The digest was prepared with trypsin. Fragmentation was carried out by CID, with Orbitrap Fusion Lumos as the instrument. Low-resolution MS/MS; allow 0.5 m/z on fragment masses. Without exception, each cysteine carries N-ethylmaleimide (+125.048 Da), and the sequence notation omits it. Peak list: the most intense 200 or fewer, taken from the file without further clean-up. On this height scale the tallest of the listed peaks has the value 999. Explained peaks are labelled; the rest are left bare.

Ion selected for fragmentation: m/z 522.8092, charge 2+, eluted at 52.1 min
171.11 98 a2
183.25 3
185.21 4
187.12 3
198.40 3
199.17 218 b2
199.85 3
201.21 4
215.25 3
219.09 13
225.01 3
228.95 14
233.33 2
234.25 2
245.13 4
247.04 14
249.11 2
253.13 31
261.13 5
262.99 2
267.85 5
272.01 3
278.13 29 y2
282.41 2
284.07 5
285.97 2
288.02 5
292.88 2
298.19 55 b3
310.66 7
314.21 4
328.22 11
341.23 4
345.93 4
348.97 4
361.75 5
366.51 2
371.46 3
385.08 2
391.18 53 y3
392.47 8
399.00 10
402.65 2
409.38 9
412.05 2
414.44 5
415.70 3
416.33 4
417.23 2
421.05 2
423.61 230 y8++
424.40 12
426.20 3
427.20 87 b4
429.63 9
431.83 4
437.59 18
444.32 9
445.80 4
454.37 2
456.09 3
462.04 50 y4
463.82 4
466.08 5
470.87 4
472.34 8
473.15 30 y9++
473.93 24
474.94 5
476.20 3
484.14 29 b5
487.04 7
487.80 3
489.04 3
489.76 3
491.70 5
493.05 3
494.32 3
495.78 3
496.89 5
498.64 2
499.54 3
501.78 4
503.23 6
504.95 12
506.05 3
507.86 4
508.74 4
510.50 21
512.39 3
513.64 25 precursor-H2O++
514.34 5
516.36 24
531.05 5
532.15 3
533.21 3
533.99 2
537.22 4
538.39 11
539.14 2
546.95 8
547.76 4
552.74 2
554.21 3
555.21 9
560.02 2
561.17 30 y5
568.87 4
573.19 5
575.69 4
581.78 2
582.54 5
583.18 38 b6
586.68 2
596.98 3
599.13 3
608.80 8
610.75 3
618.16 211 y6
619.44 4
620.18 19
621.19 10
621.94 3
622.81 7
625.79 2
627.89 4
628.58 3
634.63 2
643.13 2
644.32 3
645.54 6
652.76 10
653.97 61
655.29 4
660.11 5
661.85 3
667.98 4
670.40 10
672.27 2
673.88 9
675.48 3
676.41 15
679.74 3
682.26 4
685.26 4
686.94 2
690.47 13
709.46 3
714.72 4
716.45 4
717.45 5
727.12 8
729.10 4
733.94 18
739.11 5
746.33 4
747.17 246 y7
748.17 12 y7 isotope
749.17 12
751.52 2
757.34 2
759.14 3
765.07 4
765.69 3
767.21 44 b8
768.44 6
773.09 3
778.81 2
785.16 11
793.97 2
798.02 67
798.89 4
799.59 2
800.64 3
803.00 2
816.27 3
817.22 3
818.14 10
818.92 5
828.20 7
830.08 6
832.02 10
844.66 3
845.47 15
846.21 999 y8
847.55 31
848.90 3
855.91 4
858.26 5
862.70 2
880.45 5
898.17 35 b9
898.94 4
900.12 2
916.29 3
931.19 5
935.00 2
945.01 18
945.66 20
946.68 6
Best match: VVVEGVAIMK
Match confidence: 99%
Modified residues: none
Elemental formula: C47H85N11O13S
Theoretical neutral mass: 1043.6049 Da
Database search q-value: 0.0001
Precursor neutral mass: 1043.604 Da
Residues whose order the peaks leave open: none